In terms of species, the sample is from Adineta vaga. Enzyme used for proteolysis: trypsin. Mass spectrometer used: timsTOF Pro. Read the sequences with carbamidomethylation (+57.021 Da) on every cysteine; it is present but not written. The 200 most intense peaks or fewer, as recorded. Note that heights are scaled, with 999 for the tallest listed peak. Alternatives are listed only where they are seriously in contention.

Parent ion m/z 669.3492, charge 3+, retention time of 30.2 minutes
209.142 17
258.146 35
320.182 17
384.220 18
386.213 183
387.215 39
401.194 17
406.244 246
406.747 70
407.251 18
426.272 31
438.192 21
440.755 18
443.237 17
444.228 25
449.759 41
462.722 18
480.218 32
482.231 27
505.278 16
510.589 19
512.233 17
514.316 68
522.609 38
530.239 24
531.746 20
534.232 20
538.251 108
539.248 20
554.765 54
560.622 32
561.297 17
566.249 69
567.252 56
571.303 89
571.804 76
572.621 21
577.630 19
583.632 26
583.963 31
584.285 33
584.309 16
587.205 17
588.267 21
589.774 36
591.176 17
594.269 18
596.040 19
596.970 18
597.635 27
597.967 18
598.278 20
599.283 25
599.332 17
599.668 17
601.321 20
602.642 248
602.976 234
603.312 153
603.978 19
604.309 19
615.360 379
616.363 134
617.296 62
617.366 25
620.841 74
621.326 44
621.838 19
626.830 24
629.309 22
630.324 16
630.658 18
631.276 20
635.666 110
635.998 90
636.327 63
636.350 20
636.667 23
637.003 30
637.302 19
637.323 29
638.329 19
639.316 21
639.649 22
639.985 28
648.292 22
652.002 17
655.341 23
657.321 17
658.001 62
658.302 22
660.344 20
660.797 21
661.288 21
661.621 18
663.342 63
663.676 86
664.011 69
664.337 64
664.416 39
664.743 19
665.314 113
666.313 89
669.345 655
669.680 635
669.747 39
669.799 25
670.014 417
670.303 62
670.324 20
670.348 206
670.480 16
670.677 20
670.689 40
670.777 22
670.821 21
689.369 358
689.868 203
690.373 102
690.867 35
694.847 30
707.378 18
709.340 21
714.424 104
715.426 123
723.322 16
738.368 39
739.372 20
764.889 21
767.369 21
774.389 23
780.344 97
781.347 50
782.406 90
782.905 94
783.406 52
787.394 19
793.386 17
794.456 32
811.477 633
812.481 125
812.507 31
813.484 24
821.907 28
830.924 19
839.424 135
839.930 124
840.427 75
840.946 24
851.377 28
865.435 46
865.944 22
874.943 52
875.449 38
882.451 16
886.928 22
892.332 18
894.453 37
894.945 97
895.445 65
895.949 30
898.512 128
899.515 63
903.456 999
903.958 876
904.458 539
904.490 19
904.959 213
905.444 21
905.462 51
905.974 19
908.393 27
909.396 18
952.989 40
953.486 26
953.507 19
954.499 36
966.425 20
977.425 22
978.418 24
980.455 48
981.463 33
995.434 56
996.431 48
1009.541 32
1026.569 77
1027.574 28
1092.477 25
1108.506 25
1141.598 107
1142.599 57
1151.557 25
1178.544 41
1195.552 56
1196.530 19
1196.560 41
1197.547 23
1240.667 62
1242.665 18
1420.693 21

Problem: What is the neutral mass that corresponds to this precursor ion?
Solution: The expression (m/z − 1.00728) × 3 evaluates to 2005.026 Da.

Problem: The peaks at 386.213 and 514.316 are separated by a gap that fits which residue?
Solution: The gap comes to 128.103. The residue that fits is lysine (K), residue mass 128.095.

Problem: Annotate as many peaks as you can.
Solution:
386.213,y(3) +PNR
514.316,y(4) +K
615.360,y(5) +T
714.424,y(6) +V
811.477,y(7) +P
406.244,y(7) 2+
898.512,y(8) +S
449.759,y(8) 2+
1026.569,y(9) +Q
1141.598,y(10) +D
571.303,y(10) 2+
1240.667,y(11) +V
620.841,y(11) 2+
689.369,y(12) 2+ +H
782.406,y(13) 2+ +W
839.424,y(14) 2+ +N
874.943,y(15) 2+ +A
583.632,y(15) 3+
903.456,y(16) 2+ +G
602.642,y(16) 3+
952.989,y(17) 2+ +V
635.666,y(17) 3+
258.146,b(3) +TVG
629.309,b(6) +ANW
865.435,b(8) +HV
980.455,b(9) +D
1108.506,b(10) +Q
554.765,b(10) 2+
1195.552,b(11) +S
598.278,b(11) 2+
794.456,y(7)-NH3
440.755,y(8)-H2O 2+
1009.541,y(9)-NH3
505.278,y(9)-NH3 2+
830.924,y(14)-NH3 2+
894.453,y(16)-H2O 2+
894.945,y(16)-NH3 2+
589.774,b(11)-NH3 2+
663.342,precursor-H2O 3+
663.676,precursor-NH3 3+
669.345,precursor 3+
426.272,internal PVTK
438.192,internal NWH
480.218,internal HVDQ
387.215,y(3) isotope
406.747,y(7) 2+ isotope
407.251,y(7) 2+ 2nd isotope
571.804,y(10) 2+ isotope
583.963,y(15) 3+ isotope
602.976,y(16) 3+ isotope
603.312,y(16) 3+ 2nd isotope
616.363,y(5) isotope
617.366,y(5) 2nd isotope
635.998,y(17) 3+ isotope
636.327,y(17) 3+ 2nd isotope
636.667,y(17) 3+ 3rd isotope
664.011,precursor-NH3 3+ isotope
669.680,precursor 3+ isotope
670.014,precursor 3+ 2nd isotope
670.348,precursor 3+ 3rd isotope
689.868,y(12) 2+ isotope
690.373,y(12) 2+ 2nd isotope
782.905,y(13) 2+ isotope
783.406,y(13) 2+ 2nd isotope
812.481,y(7) isotope
813.484,y(7) 2nd isotope
839.930,y(14) 2+ isotope
840.427,y(14) 2+ 2nd isotope
875.449,y(15) 2+ isotope
895.445,y(16)-NH3 2+ isotope
895.949,y(16)-NH3 2+ 2nd isotope
899.515,y(8) isotope
903.958,y(16) 2+ isotope
904.458,y(16) 2+ 2nd isotope
904.959,y(16) 2+ 3rd isotope
953.486,y(17) 2+ isotope
981.463,b(9) isotope
1027.574,y(9) isotope
1142.599,y(10) isotope
1196.560,b(11) isotope

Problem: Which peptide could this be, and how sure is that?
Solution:
* TVGANWHVDQSPVTKPNR	firm, 99%